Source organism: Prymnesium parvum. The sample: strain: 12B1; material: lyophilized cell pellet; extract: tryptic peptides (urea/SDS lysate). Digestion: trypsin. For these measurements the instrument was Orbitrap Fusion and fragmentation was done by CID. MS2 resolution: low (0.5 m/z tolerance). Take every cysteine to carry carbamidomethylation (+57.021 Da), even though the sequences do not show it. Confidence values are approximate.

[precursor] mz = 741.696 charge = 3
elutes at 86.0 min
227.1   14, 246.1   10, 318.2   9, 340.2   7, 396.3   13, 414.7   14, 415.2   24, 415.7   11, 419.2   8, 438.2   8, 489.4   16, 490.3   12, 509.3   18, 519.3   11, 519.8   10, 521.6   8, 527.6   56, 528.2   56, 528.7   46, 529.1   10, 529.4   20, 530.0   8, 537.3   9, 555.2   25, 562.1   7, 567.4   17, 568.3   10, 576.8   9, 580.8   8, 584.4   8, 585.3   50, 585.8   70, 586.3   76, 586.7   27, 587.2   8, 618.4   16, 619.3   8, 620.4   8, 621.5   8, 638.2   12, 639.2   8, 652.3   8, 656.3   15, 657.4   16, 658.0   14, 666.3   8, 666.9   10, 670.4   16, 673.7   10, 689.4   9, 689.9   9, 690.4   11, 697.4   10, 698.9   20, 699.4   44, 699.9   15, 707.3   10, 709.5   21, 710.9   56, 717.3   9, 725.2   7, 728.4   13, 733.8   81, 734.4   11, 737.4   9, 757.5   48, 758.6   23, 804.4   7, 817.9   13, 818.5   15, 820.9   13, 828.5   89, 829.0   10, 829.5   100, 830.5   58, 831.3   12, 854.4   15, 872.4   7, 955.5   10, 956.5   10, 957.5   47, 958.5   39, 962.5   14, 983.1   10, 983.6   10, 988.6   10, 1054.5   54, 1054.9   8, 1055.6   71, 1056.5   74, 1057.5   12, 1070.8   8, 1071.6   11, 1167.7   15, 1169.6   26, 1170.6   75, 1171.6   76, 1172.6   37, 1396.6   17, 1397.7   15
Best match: LTTHPSNFGVDPEPIEWGAR, probability 99%
Calculated mass: 2222.0756 Da | Cleavages seen: 7 of 19 | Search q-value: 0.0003 | Source protein: GTP cyclohydrolase II (AB1Y20_001569, A0AB34K846) | Protein positions: 13-32 | Species: Prymnesium parvum | Residues the ladder does not order: T2-G9, V10-P12, P14-I15, W17-G18, A19-R20
Peak labels:
y2 246.1
y7²⁺ 414.7
y4 489.4
b10²⁺ or y9²⁺ 527.6
y10²⁺ or b11²⁺ 585.3
y5 618.4
b13-H2O²⁺ 689.4
y7 828.5
b9 955.5
y8 957.5
y9 or b10 1054.5
y19²⁺ 1055.6
y10 or b11 1169.6